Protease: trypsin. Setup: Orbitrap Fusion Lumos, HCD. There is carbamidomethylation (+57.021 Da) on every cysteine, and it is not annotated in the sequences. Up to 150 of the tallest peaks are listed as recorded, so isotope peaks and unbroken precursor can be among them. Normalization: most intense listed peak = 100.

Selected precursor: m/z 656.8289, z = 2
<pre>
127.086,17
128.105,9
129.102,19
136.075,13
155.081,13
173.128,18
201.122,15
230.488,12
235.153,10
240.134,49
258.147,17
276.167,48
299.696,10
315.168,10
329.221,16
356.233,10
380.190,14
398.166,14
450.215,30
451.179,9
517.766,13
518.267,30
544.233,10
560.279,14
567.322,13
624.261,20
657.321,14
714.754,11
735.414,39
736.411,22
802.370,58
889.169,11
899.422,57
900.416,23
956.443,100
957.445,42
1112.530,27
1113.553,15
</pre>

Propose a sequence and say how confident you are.
VTGVGPPANEDTR
Confidence in the match: confident

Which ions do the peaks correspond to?
276.167 y2 | 802.370 y7 | 899.422 y8 | 450.215 y8^2+ | 956.443 y9 | 1112.530 y11 | 201.122 b2 | 258.147 b3 | 240.134 b3-H2O | 173.128 a2 | 127.086 internal GP-CO | 155.081 internal GP | 315.168 internal TGVG | 380.190 internal PPAN | 624.261 internal PPANED | 957.445 y9 isotope

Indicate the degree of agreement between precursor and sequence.
Theory gives m/z 656.8282; the error is then +1.0 ppm.

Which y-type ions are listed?
y2, y7, y8, y9 and y11.